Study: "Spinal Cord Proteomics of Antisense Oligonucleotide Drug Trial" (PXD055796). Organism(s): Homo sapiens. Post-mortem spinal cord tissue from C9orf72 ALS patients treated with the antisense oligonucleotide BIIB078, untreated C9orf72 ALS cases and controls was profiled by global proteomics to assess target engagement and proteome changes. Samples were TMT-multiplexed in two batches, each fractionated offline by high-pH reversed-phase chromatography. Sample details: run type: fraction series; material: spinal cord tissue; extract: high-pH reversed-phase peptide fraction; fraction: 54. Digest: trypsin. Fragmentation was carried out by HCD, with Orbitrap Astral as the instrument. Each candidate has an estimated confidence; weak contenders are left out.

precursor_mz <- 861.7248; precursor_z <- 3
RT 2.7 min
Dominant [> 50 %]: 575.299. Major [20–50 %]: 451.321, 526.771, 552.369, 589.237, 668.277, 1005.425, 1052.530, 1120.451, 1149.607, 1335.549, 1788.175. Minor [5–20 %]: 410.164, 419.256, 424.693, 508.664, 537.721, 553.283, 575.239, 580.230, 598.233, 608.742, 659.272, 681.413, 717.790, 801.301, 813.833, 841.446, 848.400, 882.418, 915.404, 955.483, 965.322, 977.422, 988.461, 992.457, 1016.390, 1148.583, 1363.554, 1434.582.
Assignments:
451.32  y1 +K[TMTpro]
552.37  y2 +T
681.41  y3 +E
841.45  y4 +C[Carbamidomethyl]
955.48  y5 +N
1052.53  y6 +P
526.77  y6^2+
1149.61  y7 +P
575.30  y7^2+
419.26  b1 +[TMTpro]-N
1005.43  b5
1120.45  b6 +N[Deamidated]
589.24  b7^2+ +G
1363.55  b8 +W
1434.58  b9 +A
717.79  b9^2+
1016.39  b14^2+
580.23  b7-H2O^2+
977.42  a5
1335.55  a8
598.23  PPNC[Carbamidomethyl]E internal
First choice: [TMTpro]-NC[Carbamidomethyl]HC[Carbamidomethyl]EN[Deamidated]GWAPPNC[Carbamidomethyl]ETK[TMTpro]
Reliability: 98%
Modifications: a TMTpro tag on the N-terminus, carbamidomethylation on C2, carbamidomethylation on C4, deamidation on N6, carbamidomethylation on C13 and a TMTpro tag on K16
Chemical formula: C95[13C]14H165N27[15N]4O35S3
Monoisotopic mass: 2582.1598 Da
Precursor error: -2.8 ppm
Explained intensity: 69%
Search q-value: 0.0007
Precursor neutral mass: 2582.153 Da
Order taken from the database: C2-E5